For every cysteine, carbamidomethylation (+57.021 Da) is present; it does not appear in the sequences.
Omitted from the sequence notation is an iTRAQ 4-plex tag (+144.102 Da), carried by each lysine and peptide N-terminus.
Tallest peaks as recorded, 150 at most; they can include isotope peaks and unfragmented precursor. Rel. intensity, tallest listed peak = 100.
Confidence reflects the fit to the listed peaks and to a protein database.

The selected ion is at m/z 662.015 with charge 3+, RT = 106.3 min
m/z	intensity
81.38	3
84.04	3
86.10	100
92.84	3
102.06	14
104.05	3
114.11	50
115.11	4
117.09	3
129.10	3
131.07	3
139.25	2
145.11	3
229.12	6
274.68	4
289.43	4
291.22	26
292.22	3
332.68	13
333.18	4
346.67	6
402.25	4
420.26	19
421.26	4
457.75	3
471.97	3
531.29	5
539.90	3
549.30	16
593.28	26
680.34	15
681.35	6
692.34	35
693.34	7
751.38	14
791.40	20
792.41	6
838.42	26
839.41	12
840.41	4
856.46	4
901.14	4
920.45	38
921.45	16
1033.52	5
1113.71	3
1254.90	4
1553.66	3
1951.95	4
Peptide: SVM(ox)DVVELISAMEEK
Estimated probability: 99%
Formula: C79[13C]6H146N18[15N]2O29S2
Theoretical neutral mass: 1983.0148 Da
Neutral mass: 1983.023 Da
Explained peaks: 84.04 imm. E-H2O, 86.10 imm. L/I, 102.06 imm. E, 104.05 imm. M, 114.11 tag reporter, 115.11 tag reporter, 229.12 int VE, 291.22 y1+, 292.22 y1+ 13C, 402.25 y2-H2O+, 420.26 y2+, 421.26 y2+ 13C, 531.29 y3-H2O+, 549.30 y3+, 593.28 b4+, 680.34 y4+, 692.34 b5+, 693.34 b5+ 13C, 751.38 y5+, 791.40 b6+, 792.41 b6+ 13C, 838.42 y6+, 839.41 y6+ 13C, 856.46 b7-CH4SO+, 920.45 b7+, 921.45 b7+ 13C, 1033.52 b8+

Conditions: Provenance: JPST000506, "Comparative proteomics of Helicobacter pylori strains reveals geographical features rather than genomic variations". Experimental condition: organism: Helicobacter pylori. enzyme=trypsin.